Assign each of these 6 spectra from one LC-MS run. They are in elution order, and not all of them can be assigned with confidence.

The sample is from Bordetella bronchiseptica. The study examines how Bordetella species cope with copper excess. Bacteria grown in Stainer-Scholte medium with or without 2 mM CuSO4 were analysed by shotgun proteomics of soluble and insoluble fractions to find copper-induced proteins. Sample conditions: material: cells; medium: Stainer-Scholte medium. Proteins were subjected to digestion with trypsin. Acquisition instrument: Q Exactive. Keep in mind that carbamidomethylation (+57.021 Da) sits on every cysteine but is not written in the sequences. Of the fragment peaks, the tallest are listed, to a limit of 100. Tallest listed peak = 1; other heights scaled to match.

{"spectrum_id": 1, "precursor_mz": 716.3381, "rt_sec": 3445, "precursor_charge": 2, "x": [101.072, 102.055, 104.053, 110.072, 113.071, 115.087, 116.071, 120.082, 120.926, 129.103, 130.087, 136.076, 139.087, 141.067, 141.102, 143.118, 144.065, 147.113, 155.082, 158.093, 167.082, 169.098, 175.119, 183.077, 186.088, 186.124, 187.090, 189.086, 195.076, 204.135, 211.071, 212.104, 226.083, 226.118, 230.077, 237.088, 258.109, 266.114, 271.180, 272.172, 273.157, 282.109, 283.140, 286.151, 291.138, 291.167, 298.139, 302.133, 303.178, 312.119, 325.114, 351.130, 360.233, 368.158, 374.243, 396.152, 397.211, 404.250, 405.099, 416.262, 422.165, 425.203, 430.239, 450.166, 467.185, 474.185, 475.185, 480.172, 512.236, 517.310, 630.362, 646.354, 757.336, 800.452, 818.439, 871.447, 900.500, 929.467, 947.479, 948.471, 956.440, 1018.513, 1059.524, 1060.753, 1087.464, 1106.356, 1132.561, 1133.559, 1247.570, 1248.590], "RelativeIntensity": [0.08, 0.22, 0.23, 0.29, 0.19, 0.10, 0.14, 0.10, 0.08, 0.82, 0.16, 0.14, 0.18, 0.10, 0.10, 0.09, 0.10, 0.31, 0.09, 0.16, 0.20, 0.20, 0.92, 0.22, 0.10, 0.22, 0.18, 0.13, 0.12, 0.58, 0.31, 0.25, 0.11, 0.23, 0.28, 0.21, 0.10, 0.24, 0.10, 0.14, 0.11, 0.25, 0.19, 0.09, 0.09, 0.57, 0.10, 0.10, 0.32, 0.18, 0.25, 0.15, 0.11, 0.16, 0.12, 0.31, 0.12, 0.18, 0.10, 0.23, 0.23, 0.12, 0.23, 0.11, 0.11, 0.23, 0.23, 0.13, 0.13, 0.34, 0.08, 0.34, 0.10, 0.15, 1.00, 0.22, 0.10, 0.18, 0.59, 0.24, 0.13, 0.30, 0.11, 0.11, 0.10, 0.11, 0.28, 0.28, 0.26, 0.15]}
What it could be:
* [-17.0265]-QNFGDSPQVAVMR | long shot
Identified fragments: 101.072 (imm(Q)), 104.053 (imm(M)), 120.082 (imm(F)), 158.093 (y1-NH3+), 175.119 (y1+), 226.083 (b2+), 800.452 (y7+), 1059.524 (y10+)

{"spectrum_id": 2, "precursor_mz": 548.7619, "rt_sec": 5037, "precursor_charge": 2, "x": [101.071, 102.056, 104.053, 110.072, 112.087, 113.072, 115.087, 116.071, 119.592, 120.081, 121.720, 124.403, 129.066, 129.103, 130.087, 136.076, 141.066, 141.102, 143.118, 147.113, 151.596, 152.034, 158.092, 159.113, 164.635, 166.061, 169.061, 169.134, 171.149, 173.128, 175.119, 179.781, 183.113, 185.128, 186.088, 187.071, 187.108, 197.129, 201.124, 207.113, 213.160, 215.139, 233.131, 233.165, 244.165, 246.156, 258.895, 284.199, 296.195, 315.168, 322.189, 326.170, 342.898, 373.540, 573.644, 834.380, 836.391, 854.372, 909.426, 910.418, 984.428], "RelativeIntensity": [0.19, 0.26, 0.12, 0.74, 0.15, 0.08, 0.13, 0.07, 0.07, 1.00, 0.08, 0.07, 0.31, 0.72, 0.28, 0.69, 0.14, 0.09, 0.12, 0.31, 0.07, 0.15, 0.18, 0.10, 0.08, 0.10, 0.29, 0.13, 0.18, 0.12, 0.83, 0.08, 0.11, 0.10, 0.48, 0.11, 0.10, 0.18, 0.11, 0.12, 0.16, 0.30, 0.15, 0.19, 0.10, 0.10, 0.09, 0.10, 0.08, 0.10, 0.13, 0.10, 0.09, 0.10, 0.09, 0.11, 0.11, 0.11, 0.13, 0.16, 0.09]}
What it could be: no peptide assigned

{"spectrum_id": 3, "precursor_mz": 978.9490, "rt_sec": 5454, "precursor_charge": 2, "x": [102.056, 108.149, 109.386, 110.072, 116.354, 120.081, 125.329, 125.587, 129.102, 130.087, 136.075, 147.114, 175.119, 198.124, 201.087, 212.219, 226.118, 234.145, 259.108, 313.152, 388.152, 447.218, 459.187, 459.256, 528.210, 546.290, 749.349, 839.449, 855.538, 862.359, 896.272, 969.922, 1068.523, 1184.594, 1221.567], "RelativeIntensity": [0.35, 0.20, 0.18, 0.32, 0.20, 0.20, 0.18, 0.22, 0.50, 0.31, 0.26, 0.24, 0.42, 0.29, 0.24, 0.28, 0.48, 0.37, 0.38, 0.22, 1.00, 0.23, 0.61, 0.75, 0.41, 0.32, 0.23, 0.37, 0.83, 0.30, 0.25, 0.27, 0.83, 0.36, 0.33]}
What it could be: no peptide assigned

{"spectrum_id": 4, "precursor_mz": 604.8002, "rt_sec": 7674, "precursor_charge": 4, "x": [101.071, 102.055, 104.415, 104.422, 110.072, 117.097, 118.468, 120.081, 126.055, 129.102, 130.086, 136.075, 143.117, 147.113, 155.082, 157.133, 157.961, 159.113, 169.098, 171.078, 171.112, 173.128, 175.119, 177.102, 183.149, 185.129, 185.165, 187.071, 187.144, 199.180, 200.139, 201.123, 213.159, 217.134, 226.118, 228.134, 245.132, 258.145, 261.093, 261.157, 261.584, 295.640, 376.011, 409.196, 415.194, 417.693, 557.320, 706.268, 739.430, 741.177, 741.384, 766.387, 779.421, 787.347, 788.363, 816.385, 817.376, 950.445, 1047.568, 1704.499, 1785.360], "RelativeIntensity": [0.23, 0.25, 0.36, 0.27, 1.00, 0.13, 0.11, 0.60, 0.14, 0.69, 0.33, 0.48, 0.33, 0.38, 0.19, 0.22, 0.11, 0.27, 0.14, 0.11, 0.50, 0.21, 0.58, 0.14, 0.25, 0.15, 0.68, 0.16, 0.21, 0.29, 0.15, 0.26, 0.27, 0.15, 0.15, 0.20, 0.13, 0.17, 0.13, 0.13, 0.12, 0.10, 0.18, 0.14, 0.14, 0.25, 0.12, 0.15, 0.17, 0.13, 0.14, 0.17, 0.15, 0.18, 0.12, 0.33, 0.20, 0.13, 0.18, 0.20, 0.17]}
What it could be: unidentified

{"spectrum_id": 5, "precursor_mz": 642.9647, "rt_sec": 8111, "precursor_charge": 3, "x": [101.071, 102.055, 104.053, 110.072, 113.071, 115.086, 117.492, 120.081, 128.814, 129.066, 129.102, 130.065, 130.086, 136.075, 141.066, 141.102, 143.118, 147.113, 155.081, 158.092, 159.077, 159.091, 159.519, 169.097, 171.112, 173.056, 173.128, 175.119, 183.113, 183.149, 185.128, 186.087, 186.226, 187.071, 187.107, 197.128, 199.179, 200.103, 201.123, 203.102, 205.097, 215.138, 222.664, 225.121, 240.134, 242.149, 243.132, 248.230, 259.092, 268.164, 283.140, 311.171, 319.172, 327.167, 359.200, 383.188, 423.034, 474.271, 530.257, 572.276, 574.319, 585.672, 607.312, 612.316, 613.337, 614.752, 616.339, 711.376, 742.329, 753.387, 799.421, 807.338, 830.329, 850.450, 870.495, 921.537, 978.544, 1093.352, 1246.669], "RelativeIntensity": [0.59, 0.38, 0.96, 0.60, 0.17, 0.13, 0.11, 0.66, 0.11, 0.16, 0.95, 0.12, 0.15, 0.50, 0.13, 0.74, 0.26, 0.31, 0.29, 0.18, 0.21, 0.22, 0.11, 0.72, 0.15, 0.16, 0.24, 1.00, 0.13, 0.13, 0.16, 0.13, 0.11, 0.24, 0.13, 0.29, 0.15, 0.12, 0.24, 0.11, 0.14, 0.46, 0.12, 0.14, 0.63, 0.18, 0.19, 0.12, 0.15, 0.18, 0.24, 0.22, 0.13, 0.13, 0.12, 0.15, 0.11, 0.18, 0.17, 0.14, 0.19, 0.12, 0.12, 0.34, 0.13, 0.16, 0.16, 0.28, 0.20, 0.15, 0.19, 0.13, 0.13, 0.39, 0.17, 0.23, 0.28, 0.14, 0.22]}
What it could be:
* DGMQADAEMGPLVTAQHR | likely
Identified fragments: 101.071 (imm(Q)), 102.055 (imm(E)), 104.053 (imm(M)), 110.072 (imm(H)), 158.092 (y1-NH3+), 173.056 (b2+), 175.119 (y1+), 268.164 (int GPL), 612.316 (y5+), 711.376 (y6+), 921.537 (y8+), 978.544 (y9+)

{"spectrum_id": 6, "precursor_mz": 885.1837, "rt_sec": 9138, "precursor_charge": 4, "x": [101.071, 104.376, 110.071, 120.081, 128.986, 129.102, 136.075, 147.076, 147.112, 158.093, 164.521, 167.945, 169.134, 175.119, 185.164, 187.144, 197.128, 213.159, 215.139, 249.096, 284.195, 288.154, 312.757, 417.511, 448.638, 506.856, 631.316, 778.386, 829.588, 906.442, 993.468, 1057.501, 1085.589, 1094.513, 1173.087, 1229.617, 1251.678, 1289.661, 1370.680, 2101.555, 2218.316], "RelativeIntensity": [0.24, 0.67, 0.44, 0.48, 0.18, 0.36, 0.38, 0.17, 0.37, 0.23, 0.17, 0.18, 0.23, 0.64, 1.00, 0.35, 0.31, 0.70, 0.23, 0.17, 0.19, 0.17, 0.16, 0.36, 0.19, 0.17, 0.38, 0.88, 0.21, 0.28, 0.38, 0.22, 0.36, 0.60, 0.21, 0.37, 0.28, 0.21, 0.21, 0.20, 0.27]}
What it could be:
* LVVNEIAPRPHNSGHYTIDACVTSQFEQQAR | very likely
Identified fragments: 101.071 (imm(Q)), 110.071 (imm(H)), 120.081 (imm(F)), 136.075 (imm(Y)), 158.093 (y1-NH3+), 175.119 (y1+), 185.164 (a2+), 187.144 (int TI-CO), 197.128 (int TI-H2O), 213.159 (b2+), 215.139 (int TI), 288.154 (int VTS), 631.316 (y5+), 778.386 (y6+), 906.442 (y7+), 993.468 (y8+), 1094.513 (y9+), 1173.087 (b21++)